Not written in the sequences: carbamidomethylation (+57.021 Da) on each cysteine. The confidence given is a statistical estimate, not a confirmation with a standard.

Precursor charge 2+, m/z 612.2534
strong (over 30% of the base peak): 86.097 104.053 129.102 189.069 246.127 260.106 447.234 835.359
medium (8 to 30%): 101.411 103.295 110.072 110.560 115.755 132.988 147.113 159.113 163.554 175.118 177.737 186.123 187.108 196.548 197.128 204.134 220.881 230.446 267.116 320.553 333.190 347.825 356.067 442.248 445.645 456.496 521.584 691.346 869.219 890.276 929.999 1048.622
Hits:
  MGAEGDSENWK | 0.99
Chemical formula: C50H74N14O20S
Calculated monoisotopic mass: 1222.4925 Da
Precursor mass error: -0.2 ppm
Protein match: L-lactate dehydrogenase (LDHA, A0A671XTK9)
Taxon: Sparus aurata
Precursor neutral mass: 1222.492 Da
Peak identities: 189.07: b2 | 104.05: Imm-M | 129.10: y1-18 | 835.36: y7 | 447.23: y3 | 260.11: b3 | 147.11: y1 | 333.19: y2

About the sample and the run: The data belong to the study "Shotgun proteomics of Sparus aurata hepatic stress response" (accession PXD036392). Sample origin: Sparus aurata. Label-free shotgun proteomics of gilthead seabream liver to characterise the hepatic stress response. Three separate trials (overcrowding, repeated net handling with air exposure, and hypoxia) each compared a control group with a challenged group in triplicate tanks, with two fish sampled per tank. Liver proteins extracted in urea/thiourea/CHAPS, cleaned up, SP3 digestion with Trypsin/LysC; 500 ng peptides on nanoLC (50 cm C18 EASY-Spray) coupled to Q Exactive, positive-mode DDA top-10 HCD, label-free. Conditions of this sample: material: liver; trial: net handling; time: 45 days. For digestion, trypsin was used. Which instrument? Q Exactive.